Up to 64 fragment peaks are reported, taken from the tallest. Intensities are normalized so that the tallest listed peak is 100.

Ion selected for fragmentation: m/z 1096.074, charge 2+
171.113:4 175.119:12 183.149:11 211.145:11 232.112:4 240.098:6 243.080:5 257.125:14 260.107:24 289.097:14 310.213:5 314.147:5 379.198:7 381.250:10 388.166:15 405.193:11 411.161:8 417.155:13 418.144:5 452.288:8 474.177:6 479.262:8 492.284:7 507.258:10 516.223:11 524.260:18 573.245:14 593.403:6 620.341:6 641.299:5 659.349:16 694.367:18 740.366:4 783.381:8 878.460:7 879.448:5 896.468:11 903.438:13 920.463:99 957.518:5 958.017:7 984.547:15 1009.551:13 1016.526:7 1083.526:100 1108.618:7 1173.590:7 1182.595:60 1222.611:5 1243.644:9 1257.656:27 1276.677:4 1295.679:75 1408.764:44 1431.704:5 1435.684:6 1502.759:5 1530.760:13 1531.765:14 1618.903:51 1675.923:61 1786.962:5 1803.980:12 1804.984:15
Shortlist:
#1 VC(+57.02)QQGPILLVYPEGIWYR [near certain]
Calculated mass: 2190.1296 Da
Bond coverage: 12 of 17
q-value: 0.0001
Protein match: Sll1584 protein (sll1584, P73195)
Protein positions: 83-100
Taxon: Synechocystis sp.
Precursor neutral mass: 2190.133 Da
Ions assigned:
171.113 internal-GI
175.119 y1
183.149 internal-PI-CO
211.145 internal-PI
232.112 a2
257.125 internal-QQ
260.107 b2
289.097 internal-C(+57.02)Q
314.147 internal-QQG
381.250 internal-GPIL
388.166 b3
417.155 internal-C(+57.02)QQ
474.177 internal-C(+57.02)QQG
516.223 b4
524.260 y3
573.245 b5
694.367 y5
783.381 b7
878.460 b8-H2O
879.448 b8-NH3
896.468 b8
903.438 y7-NH3
920.463 y7
957.518 y16-H2O++
958.017 y16-NH3++
1009.551 b9
1083.526 y8
1108.618 b10
1182.595 y9
1295.679 y10
1408.764 y11
1618.903 y13
1675.923 y14
1786.962 y15-NH3
1803.980 y15
1804.984 y15 13C

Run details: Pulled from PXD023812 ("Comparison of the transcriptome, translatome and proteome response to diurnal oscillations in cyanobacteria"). The biological source of the sample is Synechocystis sp. PCC 6803 substr. GT-I. The sample: strain: PCC 6803 substrain GT-I; material: cells; medium: BG-11; setting: turbidostat photobioreactor, artificial day-night light regime, 7% CO2. Peptides were produced with trypsin as the protease. Instrument and fragmentation method: Q Exactive HF, HCD.